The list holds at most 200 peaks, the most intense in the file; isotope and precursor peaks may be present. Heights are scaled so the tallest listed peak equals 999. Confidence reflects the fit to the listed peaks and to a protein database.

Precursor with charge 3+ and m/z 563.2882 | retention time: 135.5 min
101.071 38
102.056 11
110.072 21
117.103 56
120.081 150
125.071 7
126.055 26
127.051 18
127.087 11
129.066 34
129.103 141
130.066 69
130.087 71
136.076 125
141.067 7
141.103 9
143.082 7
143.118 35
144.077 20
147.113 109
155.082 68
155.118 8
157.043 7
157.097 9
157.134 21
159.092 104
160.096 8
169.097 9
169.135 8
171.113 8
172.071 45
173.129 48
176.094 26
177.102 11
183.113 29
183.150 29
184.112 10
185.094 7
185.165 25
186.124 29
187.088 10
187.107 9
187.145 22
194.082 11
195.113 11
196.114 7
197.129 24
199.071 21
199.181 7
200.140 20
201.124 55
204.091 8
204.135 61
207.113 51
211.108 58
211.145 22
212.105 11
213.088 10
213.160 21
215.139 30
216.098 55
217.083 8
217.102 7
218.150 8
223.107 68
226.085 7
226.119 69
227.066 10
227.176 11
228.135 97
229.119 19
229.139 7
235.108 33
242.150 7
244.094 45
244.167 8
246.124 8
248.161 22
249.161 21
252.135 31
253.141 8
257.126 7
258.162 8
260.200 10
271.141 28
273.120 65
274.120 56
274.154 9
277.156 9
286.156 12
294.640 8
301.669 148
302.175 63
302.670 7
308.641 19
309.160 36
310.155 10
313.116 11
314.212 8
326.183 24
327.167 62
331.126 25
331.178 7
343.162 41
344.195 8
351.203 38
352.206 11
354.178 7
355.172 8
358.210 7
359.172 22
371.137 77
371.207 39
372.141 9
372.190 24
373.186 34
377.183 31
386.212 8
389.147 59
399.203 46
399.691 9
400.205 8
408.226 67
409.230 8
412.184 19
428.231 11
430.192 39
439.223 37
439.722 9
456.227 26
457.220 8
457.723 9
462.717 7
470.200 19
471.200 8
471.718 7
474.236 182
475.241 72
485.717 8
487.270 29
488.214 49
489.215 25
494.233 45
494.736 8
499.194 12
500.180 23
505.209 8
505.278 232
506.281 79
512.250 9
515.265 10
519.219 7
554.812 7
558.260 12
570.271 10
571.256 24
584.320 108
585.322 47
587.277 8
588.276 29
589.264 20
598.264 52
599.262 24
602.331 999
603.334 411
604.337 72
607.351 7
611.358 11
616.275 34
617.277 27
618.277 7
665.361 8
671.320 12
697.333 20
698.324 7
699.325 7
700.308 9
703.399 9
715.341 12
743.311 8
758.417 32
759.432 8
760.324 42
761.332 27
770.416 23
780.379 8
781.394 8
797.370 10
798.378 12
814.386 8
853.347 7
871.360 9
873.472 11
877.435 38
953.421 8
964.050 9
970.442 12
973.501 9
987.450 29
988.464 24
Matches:
- VQDSWVTNGVPPGFGK (confident, 99%)
Formula: C77H114N20O23; Theoretical neutral mass: 1686.8366 Da; Share of listed intensity explained: 67%; Cleavages seen: 13 of 15; Source protein: Dimethylglycine dehydrogenase, mitochondrial (DMGDH, Q9UI17); Taxon: Homo sapiens; Precursor neutral mass: 1686.843 Da
Fragment ions: 602.331 = y(6) | 603.334 = y(6)+i | 505.278 = y(5) | 474.236 = internal-SWVT | 120.081 = immonium F | 301.669 = y(6)(2+) | 129.103 = y(1)-18 | 147.113 = y(1) | 159.092 = immonium W | 228.135 = b(2) | 506.281 = y(5)+i | 371.137 = internal-DSW-18 | 604.337 = y(6)+2i | 475.241 = internal-SWVT+i | 130.087 = y(1)-17 | 155.082 = internal-PG | 408.226 = y(4) | 273.120 = internal-TNG | 204.135 = y(2) | 389.147 = internal-DSW | 211.108 = b(2)-17 | 274.120 = internal-SW | 216.098 = internal-TN | 201.124 = internal-VT | 598.264 = b(5)-18 | 488.214 = internal-DSWV | 173.129 = internal-VT-28 | 399.203 = internal-PPGF | 244.094 = internal-QD | 172.071 = internal-NG | 343.162 = b(3) | 430.192 = b(4) | 351.203 = y(3) | 101.071 = immonium Q | 616.275 = b(5) | 373.186 = internal-SWV | 758.417 = y(8) | 252.135 = internal-PPG | 987.450 = b(9) | 588.276 = a(5) | 186.124 = y(2)-18 | 183.113 = internal-VT-18 | 271.141 = internal-NGV | 617.277 = b(5)+i | 456.227 = internal-PPGFG | 489.215 = internal-DSWV+i | 331.126 = internal-QDS | 599.262 = b(5)-18+i | 197.129 = internal-VP | 372.190 = internal-VTNG | 359.172 = internal-PGFG | 144.077 = internal-NG-28 | 697.333 = b(6)-18 | 200.140 = a(2) | 412.184 = b(4)-18 | 715.341 = b(6) | 798.378 = b(7)-18 | 286.156 = internal-WV | 313.116 = internal-QDS-18 | 127.087 = internal-PG-28 | 352.206 = y(3)+i | 195.113 = internal-PP | 372.141 = internal-DSW-18+i | 157.097 = internal-GV | 973.501 = y(10) | 187.107 = y(2)-17 | 409.230 = y(4)+i | 169.135 = internal-VP-28 | 246.124 = internal-SW-28 | 258.162 = internal-WV-28 | 160.096 = immonium W+i | 400.205 = internal-PPGF+i | 253.141 = internal-PPG+i | 229.139 = b(2)+i | 698.324 = b(6)-17 | 618.277 = b(5)+2i | 217.102 = internal-TN+i

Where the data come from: Species: Homo sapiens. Protein cleavage by trypsin. Precursors were fragmented using HCD.